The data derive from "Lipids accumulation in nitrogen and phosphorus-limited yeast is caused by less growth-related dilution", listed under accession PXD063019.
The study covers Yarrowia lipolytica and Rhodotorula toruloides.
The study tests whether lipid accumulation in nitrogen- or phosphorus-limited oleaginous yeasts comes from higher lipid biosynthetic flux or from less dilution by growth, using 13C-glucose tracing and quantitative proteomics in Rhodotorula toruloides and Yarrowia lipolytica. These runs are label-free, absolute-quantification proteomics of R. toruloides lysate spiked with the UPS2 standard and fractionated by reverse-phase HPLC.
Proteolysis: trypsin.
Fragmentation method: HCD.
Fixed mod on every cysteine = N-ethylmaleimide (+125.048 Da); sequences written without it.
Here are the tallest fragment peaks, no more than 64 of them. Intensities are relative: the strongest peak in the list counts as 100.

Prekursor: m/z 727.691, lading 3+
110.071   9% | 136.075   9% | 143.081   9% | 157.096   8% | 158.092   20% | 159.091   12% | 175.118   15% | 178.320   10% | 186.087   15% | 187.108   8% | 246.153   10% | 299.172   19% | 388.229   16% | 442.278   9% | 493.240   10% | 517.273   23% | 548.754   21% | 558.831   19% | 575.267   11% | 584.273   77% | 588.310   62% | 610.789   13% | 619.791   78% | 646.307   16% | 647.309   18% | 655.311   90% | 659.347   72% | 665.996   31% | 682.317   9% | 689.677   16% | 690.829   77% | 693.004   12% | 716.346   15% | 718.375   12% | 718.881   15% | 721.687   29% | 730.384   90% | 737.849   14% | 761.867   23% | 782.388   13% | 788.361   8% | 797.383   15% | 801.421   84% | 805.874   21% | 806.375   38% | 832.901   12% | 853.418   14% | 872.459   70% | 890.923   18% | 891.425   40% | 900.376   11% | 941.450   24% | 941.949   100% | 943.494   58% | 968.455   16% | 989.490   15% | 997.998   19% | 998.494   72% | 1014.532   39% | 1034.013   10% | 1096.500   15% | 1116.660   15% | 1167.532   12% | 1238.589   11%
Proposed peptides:
#1 SSRPPAGEADQAAAAAAAAEAAAR: 99%
Chemical formula: C88H145N31O34; Theoretical neutral mass: 2180.0570 Da; Protein's organism: Rhodotorula toruloides; Observed mass: 2180.051 Da; Residues whose order the peaks leave open: S1-E8, D10-Q11
Ion assignments:
110.071   9% none | 136.075   9% none | 143.081   9% AA internal | 157.096   8% none | 158.092   20% y1-NH3 | 159.091   12% none | 175.118   15% y1 | 178.320   10% none | 186.087   15% none | 187.108   8% none | 246.153   10% y2 | 299.172   19% none | 388.229   16% y4 | 442.278   9% none | 493.240   10% none | 517.273   23% y5 | 548.754   21% b11++ | 558.831   19% none | 575.267   11% b12-H2O++ | 584.273   77% b12++ | 588.310   62% y6 | 610.789   13% b13-H2O++ | 619.791   78% b13++ | 646.307   16% b14-H2O++ | 647.309   18% none | 655.311   90% b14++ | 659.347   72% y7 | 665.996   31% none | 682.317   9% b15-NH3++ | 689.677   16% none | 690.829   77% b15++ | 693.004   12% none | 716.346   15% none | 718.375   12% none | 718.881   15% none | 721.687   29% precursor-H2O+++ | 730.384   90% y8 | 737.849   14% none | 761.867   23% b17++ | 782.388   13% b8 | 788.361   8% none | 797.383   15% b18++ | 801.421   84% y9 | 805.874   21% none | 806.375   38% none | 832.901   12% b19++ | 853.418   14% b9 | 872.459   70% y10 | 890.923   18% none | 891.425   40% none | 900.376   11% none | 941.450   24% none | 941.949   100% none | 943.494   58% y11 | 968.455   16% none | 989.490   15% none | 997.998   19% none | 998.494   72% none | 1014.532   39% y12 | 1034.013   10% none | 1096.500   15% b11 | 1116.660   15% none | 1167.532   12% b12 | 1238.589   11% b13